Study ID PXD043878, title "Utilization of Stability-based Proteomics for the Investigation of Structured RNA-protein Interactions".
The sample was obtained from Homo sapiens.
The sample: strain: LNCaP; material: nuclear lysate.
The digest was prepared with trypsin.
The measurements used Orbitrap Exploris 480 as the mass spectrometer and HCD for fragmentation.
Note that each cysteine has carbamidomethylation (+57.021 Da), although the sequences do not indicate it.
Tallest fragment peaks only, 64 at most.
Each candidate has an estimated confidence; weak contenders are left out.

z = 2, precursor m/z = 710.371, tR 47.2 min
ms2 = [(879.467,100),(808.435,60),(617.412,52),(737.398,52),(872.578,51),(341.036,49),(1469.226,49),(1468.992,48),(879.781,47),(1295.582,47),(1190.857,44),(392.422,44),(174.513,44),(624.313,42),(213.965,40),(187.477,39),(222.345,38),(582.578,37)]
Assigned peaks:
| m/z | ion |
|---|---|
| 624.31 | y5 |
| 737.40 | y6 +L |
| 808.44 | y7 +A |
| 879.47 | y8 +A |
Interpretation: LNGQQAALASQYR
Match probability: 90%
Mods: none; Matched intensity: 29%; Bond coverage: 4 of 12; Protein match: Protein PRRC2C (PRRC2C, Q9Y520); Location: 230-242; Measured neutral mass: 1418.727 Da